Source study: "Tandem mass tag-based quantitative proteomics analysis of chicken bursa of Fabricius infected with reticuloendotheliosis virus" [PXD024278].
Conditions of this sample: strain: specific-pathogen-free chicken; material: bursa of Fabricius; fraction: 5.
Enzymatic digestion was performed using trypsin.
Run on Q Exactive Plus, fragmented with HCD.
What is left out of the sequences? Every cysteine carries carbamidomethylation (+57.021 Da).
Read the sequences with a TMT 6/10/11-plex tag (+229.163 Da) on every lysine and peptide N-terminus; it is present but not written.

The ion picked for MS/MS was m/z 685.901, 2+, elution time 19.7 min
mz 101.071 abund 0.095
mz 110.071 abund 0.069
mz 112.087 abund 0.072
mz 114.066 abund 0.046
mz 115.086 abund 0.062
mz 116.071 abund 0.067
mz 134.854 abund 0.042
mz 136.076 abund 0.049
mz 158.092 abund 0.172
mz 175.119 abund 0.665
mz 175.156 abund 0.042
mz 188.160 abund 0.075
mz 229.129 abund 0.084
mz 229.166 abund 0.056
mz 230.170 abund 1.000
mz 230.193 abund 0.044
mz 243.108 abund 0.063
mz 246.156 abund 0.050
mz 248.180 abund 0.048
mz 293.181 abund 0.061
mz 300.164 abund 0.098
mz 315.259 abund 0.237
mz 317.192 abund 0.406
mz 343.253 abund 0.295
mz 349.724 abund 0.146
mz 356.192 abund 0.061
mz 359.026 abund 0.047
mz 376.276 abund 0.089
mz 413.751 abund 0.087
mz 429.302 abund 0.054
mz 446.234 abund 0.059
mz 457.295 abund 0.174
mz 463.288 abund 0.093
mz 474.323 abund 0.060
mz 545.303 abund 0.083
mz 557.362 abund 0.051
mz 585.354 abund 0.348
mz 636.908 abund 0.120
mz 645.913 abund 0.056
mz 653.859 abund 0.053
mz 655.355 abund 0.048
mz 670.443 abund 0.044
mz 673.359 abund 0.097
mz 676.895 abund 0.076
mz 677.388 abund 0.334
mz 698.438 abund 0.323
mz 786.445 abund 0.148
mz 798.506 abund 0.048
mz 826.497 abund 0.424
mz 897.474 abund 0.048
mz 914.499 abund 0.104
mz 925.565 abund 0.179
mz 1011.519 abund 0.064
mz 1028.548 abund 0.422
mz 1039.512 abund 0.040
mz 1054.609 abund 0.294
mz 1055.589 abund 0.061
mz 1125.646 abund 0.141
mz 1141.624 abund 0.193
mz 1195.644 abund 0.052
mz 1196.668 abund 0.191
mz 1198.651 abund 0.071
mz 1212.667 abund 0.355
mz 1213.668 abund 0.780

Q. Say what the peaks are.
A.
y(1) +R	175.119
y(2) +A	246.156
y(3) +A	317.192
y(4) +E	446.234
y(5) +V	545.303
y(6) +Q	673.359
y(7) +L	786.445
y(8) +Q	914.499
y(9) +N	1028.548
b(1) +L	343.253
b(2) +N	457.295
b(3) +Q	585.354
b(4) +L	698.438
b(5) +Q	826.497
b(6) +V	925.565
b(7) +E	1054.609
b(8) +A	1125.646
y(1)-NH3	158.092
y(2)-NH3	229.129
y(3)-NH3	300.164
y(6)-H2O	655.355
y(8)-NH3	897.474
y(9)-NH3	1011.519
a(1)	315.259
a(2)	429.302
a(3)	557.362
a(4)	670.443
a(5)	798.506
parent-H2O^2	676.895
parent-NH3^2	677.388
int(NQ)	243.108
int(NQL)	356.192
immonium Q	101.071
immonium R-NH3	112.087
whole tag	230.170

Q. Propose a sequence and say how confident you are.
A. LNQLQVEAAR
Conf.: 0.99
Also possible: nothing close

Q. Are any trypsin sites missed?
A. There are none.

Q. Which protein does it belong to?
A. RNA binding motif protein 27 (RBM27, F1NM59), residues 842 to 851.